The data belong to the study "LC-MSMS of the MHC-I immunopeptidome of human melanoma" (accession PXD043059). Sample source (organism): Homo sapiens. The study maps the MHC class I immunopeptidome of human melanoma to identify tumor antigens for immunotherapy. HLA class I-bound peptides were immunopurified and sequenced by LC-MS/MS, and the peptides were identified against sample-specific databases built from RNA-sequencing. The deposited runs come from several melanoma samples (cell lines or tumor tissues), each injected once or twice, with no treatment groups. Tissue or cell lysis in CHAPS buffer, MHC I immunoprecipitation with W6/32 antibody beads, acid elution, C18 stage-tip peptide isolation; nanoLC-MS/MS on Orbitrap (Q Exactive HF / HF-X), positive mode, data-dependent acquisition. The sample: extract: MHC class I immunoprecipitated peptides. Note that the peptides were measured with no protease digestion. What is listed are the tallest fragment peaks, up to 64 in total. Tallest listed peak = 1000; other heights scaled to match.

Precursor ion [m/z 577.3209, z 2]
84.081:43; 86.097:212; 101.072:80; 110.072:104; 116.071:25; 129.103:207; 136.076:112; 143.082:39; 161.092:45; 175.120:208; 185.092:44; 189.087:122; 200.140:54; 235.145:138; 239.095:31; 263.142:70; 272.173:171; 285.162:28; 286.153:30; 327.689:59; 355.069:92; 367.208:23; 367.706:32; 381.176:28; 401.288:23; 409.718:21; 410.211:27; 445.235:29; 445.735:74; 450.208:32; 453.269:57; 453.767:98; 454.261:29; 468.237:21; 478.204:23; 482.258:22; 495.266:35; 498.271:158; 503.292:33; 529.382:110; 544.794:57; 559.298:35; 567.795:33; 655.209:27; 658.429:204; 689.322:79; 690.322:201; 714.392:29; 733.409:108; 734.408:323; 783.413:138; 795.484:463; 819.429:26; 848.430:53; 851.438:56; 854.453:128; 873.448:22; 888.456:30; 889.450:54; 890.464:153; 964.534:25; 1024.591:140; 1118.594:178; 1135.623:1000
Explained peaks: 175.120 = y1 +R, 401.288 = y3 +IL, 529.382 = y4 +K, 658.429 = y5 +E, 795.484 = y6 +H, 1024.591 = y8 +TQ, 453.269 = y7-H2O²⁺, 453.767 = y7-NH3²⁺, 478.204 = b4-H2O, 848.430 = b7-H2O, 84.081 = imm. K-NH3, 86.097 = imm. L/I, 101.072 = imm. Q, 110.072 = imm. H
Peptide matches:
  ETQHEKILR (99%)
Mods: none; Elemental formula: C49H84N16O16; Monoisotopic mass: 1152.6251 Da; Matched intensity: 29%; Bonds covered: 6 of 8; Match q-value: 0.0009; From protein: 26S proteasome non-ATPase regulatory subunit 1 (PSMD1, Q99460); Location: 538-546; Stretches of unproven order: T2-Q3